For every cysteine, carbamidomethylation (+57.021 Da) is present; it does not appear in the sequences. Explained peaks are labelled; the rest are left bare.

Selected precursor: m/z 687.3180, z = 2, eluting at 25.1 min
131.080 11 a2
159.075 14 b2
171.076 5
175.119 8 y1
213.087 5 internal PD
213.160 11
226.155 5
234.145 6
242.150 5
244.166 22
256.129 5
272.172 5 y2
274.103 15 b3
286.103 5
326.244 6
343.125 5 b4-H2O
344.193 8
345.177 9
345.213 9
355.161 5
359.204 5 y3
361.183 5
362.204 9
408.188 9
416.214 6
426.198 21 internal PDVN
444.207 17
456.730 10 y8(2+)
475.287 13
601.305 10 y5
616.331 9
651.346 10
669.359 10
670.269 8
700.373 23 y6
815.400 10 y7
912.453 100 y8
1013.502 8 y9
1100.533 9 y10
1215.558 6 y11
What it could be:
1. SADSTPDVNQSPR: confident, 99%
Monoisotopic mass: 1372.6219 Da | Precursor error: -0.3 ppm | Explained intensity: 57% | Backbone bonds with an ion: 10 of 12 | From protein: MAP kinase-activating death domain protein (MADD, Q8WXG6) | Position in protein: 146-158 | Species: Homo sapiens | Precursor neutral mass: 1372.621 Da | Residues whose order the peaks leave open: S1-A2, N9-Q10

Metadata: The specimen is from Homo sapiens. Sample conditions: clinical group: histologically normal; time: adult; material: frontal cortex; extract: basic reversed-phase peptide fractionation; method: basic reversed-phase fractionation, LTQ Orbitrap Elite; fraction: 10. Fragmentation = HCD.